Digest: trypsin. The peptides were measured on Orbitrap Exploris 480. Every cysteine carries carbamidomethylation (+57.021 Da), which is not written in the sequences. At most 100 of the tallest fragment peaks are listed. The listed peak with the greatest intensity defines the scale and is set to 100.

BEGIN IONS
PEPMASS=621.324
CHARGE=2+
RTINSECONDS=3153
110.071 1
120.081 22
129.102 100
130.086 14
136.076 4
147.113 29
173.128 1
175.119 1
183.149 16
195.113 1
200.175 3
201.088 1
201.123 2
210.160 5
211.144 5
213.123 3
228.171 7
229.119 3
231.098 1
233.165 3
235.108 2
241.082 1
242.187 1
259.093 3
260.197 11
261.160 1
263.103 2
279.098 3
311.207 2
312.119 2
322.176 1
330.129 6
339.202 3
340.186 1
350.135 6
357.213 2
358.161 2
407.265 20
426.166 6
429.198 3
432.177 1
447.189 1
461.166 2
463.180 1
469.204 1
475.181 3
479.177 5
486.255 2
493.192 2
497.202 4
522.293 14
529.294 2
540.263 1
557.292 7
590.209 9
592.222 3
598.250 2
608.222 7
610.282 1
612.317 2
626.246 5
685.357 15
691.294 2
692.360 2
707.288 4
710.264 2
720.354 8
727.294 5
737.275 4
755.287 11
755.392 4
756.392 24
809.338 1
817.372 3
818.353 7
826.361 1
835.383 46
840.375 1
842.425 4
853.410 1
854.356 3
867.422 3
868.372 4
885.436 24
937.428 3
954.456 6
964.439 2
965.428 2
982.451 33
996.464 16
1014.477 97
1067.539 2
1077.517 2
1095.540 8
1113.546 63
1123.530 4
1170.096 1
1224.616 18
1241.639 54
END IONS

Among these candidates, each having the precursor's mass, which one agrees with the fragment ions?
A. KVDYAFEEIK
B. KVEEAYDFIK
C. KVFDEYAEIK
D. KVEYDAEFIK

Best fit: B
b and y ions that find a matching peak: 8 for A, 17 for B, 9 for C and 11 for D.

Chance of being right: 0.99
Fragment assignments: 120.08 is immonium F, 129.10 is y1-H2O, 130.09 is y1-NH3, 136.08 is immonium Y, 147.11 is y1, 200.18 is a2, 201.09 is int(EA), 201.12 is int(VE-CO), 210.16 is b2-H2O, 211.14 is b2-NH3, 228.17 is b2, 229.12 is int(VE), 231.10 is int(EE-CO), 233.17 is int(FI-CO), 235.11 is int(AY), 241.08 is int(EE-H2O), 242.19 is y2-H2O, 259.09 is int(EE), 260.20 is y2, 261.16 is int(FI), 263.10 is int(DF), 279.10 is int(YD), 312.12 is int(EEA-H2O), 330.13 is int(EEA), 339.20 is b3-H2O, 340.19 is b3-NH3, 350.14 is int(AYD), 357.21 is b3, 358.16 is int(VEE), 407.27 is y3, 426.17 is int(YDF), 429.20 is int(VEEA), 479.18 is int(EAYD), 486.26 is b4, 493.19 is int(EEAY), 497.20 is int(AYDF), 522.29 is y4, 529.29 is a5, 540.26 is b5-NH3, 557.29 is b5, 612.32 is precursor-H2O++, 685.36 is y5, 692.36 is a6, 720.35 is b6, 756.39 is y6, 817.37 is b7-H2O, 818.35 is b7-NH3, 835.38 is b7, 867.42 is y7-H2O, 885.44 is y7, 954.46 is a8, 964.44 is b8-H2O, 965.43 is b8-NH3, 982.45 is b8, 996.46 is y8-H2O, 1014.48 is y8, 1067.54 is a9, 1077.52 is b9-H2O, 1095.54 is b9, 1113.55 is y9, 1241.64 is precursor